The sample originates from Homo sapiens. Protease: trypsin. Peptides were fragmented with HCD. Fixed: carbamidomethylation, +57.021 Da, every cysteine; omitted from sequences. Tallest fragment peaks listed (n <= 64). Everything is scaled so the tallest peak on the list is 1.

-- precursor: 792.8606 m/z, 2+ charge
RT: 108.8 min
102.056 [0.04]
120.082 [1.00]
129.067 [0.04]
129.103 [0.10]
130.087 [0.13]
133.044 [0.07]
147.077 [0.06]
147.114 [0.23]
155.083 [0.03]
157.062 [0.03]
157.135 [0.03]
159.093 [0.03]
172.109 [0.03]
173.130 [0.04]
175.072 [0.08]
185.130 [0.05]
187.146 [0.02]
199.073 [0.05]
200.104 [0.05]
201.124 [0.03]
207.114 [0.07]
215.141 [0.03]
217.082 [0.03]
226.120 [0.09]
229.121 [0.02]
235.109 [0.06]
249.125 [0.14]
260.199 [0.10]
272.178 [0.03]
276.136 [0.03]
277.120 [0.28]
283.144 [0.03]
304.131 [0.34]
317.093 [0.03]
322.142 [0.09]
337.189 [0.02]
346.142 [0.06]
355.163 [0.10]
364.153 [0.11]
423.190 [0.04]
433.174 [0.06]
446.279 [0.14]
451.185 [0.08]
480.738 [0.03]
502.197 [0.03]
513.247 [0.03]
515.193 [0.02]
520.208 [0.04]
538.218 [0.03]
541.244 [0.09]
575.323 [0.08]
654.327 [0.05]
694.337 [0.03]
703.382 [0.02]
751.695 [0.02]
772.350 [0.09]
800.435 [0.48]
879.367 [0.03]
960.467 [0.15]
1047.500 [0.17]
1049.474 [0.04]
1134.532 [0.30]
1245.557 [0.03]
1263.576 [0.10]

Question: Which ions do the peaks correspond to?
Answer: y1 147.114 | y2 260.199 | y3 446.279 | y4 575.323 | y5 703.382 | y6 800.435 | y7 960.467 | y7²⁺ 480.738 | y8 1047.500 | y9 1134.532 | y10 1263.576 | b2 175.072 | b3 322.142 | b4 451.185 | b5 538.218 | y1-H2O 129.103 | y1-NH3 130.087 | y10-H2O 1245.557 | b2-H2O 157.062 | b3-H2O 304.131 | b4-H2O 433.174 | b5-H2O 520.208 | a2 147.077 | a4 423.190 | int. ES-H2O 199.073 | int. SF-CO 207.114 | int. ES 217.082 | int. PQ 226.120 | int. SF 235.109 | int. FE-CO 249.125 | int. FE 277.120 | int. SFE-H2O 346.142 | int. PQQ(+0.98) 355.163 | int. SFE 364.153 | int. CPQQ(+0.98) 515.193 | int. PQQ(+0.98)W 541.244 | int. PQQ(+0.98)WI 654.327 | Imm-E 102.056 | Imm-F 120.082 | Imm-C(cam) 133.044 | Imm-W 159.093

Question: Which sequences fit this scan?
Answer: {"SSFESSCPQQ(+0.98)WIK": "very likely, 95%"}

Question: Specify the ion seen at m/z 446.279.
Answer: m/z: 446.279 | Ion: y3 | Description: the last 3 residues (WIK), charge 1+